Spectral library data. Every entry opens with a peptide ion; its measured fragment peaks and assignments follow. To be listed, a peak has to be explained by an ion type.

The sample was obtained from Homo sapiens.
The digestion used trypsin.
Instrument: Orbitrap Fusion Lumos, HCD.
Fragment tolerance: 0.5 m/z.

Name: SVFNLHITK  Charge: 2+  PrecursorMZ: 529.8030
1) 159.04	100% = a2
2) 872.47	60% = y7
3) 436.93	30% = y7²⁺
4) 187.16	28% = b2
5) 873.47	26% = y7 M+1
6) 120.12	24% = imm(F)
7) 725.39	18% = y6
8) 498.30	16% = y4
9) 698.30	15% = b6
10) 248.09	12% = y2
11) 611.33	11% = y5
12) 147.08	9% = y1
13) 129.14	9% = y1-H2O
14) 361.16	7% = y3
15) 110.18	6% = imm(H)
16) 561.25	6% = b5
17) 699.34	5% = b6 M+1
Confidence: firm

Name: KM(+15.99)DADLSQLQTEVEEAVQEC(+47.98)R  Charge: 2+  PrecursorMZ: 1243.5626
1) 566.14	100% = y4-NH3
2) 175.15	76% = y1
3) 437.11	61% = y3-H2O
4) 326.10	55% = y2
5) 565.10	54% = y4-H2O or b10-H2O²⁺
6) 583.12	52% = y4
7) 567.13	43% = y4-NH3 M+1
8) 682.36	24% = y5
9) 438.14	24% = y3-H2O M+1
10) 584.17	22% = y4 M+1
11) 753.28	19% = y6
12) 455.09	17% = y3
13) 994.31	15% = y8-NH3
14) 577.03	14% = b5
15) 1340.27	13% = y11
16) 1359.54	13% = b12-NH3
17) 1110.44	13% = y9
18) 690.30	11% = b6
Confidence: good

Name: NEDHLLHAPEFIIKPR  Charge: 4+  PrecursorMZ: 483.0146
1) 609.39	100% = b5 or y5-NH3
2) 500.46	100% = y8²⁺
3) 513.33	88% = y4
4) 272.17	62% = y2
5) 400.26	50% = y3
6) 535.99	43% = y9²⁺
7) 773.49	35% = y6
8) 175.12	35% = y1
9) 626.35	34% = y5
10) 562.67	28% = y14³⁺
11) 999.57	27% = y8
12) 403.43	25% = y10³⁺
Confidence: firm